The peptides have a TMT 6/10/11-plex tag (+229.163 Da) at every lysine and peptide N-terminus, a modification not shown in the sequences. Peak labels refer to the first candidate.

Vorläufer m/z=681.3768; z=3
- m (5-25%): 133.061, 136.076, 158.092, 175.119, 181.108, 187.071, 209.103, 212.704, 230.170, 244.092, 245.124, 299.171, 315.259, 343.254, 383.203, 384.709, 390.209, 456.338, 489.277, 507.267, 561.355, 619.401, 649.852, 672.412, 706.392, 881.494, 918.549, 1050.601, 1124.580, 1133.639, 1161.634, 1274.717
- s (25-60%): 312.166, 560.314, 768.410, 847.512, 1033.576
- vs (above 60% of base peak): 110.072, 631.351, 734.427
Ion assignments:
* 110.072 = immonium H
* 734.427 = b4
* 631.351 = y7
* 768.410 = y8
* 560.314 = y6
* 1033.576 = b7
* 847.512 = b5
* 1161.634 = b8
* 209.103 = internal HA
* 456.338 = b2
* 230.170 = tag ion
* 384.709 = y8²⁺
* 343.254 = b1
* 390.209 = y4
* 175.119 = y1
* 918.549 = b6
* 489.277 = y5
* 881.494 = y9
* 299.171 = internal AAVG
* 619.401 = b3
* 1274.717 = b9
* 158.092 = y1-NH3
* 315.259 = a1
* 245.124 = y2-NH3
* 181.108 = internal HA-CO
* 244.092 = internal DQ
* 136.076 = immonium Y
* 1133.639 = a8
* 1124.580 = y11
* 187.071 = internal AD
* 706.392 = b10²⁺
Candidate sequences:
1) LLYDLADQLHAAVGASR (very strong)
Formula: C88[13C]4H149N24[15N]O27; Theoretical neutral mass: 2041.1159 Da; Error: -3.6 ppm; Intensity explained: 88%

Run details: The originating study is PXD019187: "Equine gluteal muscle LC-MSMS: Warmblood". Species: Equus caballus. Sample details: strain: Warmblood; material: gluteus medius muscle; mixed groups: myofibrillar myopathy and control horses in one TMT10 set; extract: RIPA buffer protein extract, tryptic peptides. The protease used was trypsin. These spectra were measured on Q Exactive HF.